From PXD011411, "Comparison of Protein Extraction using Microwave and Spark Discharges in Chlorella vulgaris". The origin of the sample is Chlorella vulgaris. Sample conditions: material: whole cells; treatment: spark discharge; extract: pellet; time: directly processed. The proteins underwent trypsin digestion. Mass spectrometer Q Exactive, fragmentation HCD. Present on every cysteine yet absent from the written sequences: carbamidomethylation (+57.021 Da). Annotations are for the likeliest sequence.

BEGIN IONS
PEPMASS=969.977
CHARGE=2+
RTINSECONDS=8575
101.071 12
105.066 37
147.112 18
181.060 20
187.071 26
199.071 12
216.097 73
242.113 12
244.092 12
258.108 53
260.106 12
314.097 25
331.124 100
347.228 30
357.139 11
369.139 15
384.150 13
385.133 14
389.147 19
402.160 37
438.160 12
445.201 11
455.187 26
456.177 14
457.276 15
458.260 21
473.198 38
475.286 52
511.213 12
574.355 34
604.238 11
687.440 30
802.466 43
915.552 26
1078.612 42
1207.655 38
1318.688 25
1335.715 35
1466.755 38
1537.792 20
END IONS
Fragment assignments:
101.07: imm(Q)
147.11: y1
187.07: int. DA
199.07: b2-NH3
216.10: b2
244.09: int. QD
258.11: int. QE
260.11: int. MQ
314.10: b3-NH3
331.12: b3
347.23: y3
384.15: b4-H2O
385.13: b4-NH3
389.15: int. MQE
402.16: b4
445.20: a5
455.19: b5-H2O
457.28: y4-H2O
458.26: y4-NH3
473.20: b5
475.29: y4
574.36: y5
604.24: b6
687.44: y6
802.47: y7
915.55: y8
1078.61: y9
1207.66: y10
1318.69: y11-NH3
1335.72: y11
1466.76: y12
1537.79: y13
Plausible peptides:
1. SQDAAMQEYIDLVQSLK (0.99)
Modifications: none
Elemental formula: C83H135N21O30S
Theoretical neutral mass: 1937.9404 Da
Matched intensity: 88%
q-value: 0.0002
Species: Chlorella vulgaris
Residues the ladder does not order: S1-Q2, S15-L16